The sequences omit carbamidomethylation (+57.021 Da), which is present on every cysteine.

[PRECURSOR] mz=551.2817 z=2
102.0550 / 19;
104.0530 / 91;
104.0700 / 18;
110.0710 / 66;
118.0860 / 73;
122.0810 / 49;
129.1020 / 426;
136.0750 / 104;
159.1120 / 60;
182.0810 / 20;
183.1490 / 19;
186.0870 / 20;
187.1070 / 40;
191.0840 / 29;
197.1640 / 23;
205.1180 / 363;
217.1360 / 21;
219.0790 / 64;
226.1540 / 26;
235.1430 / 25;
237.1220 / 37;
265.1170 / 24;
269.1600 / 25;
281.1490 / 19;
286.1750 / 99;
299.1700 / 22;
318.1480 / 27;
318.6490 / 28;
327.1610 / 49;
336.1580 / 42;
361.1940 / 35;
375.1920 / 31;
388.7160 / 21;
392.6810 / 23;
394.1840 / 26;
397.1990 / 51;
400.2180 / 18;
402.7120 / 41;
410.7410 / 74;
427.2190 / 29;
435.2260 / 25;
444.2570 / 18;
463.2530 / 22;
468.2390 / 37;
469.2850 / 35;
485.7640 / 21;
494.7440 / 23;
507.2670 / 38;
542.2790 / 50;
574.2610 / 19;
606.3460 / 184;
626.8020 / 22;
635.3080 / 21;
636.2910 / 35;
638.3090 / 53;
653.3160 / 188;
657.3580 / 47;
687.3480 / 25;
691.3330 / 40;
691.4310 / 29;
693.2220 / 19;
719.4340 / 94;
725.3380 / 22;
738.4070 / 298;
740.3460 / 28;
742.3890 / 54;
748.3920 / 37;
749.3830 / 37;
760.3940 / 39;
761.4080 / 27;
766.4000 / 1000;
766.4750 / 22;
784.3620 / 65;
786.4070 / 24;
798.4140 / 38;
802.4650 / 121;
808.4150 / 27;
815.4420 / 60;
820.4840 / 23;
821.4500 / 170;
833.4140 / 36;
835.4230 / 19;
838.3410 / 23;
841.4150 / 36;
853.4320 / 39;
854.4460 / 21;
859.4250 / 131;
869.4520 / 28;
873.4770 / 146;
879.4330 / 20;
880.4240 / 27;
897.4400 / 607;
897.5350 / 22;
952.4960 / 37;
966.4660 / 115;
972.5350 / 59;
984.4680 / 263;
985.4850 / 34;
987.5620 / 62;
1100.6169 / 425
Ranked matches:
- KMHAGQLMSV (confident)
Formula: C46H80N14O13S2
Calculated mass: 1100.5471 Da
Share of listed intensity explained: 50%
Backbone bonds with an ion: 6 of 9
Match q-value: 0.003
Residues the ladder does not order: K1-H3, G5-Q6
Fragment assignments:
y1	118.09
y2	205.12
y3	336.16
b3	397.20
b4	468.24
b6	653.32
b6²⁺	327.16
b7	766.40
b8	897.44
b9	984.47
y2-H2O	187.11
y3-H2O	318.15
y7-H2O	687.35
b6-H2O	635.31
b6-NH3	636.29
b6-NH3²⁺	318.65
b7-H2O	748.39
b7-NH3	749.38
b7-NH3²⁺	375.19
b8-H2O	879.43
b8-NH3	880.42
b9-H2O	966.47
a7	738.41
p-H2O²⁺	542.28
GQ internal	186.09
MS-CO internal	191.08
MS internal	219.08
GQL internal	299.17
HAGQ internal	394.18
Imm-M	104.05
Imm-H	110.07

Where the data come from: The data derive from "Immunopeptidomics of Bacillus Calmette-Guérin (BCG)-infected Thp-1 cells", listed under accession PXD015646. Recorded for this sample: organism: Homo sapiens infected with Mycobacterium bovis BCG; strain: THP-1; material: macrophage-like cells (PMA-differentiated); treatment: infection with BCG-GFP; extract: HLA class I-bound peptides (W6/32 immunoprecipitation); fraction: pooled odd HPLC fractions. The experiment did not involve protease digestion of the sample. The spectra were recorded on Orbitrap Fusion Lumos.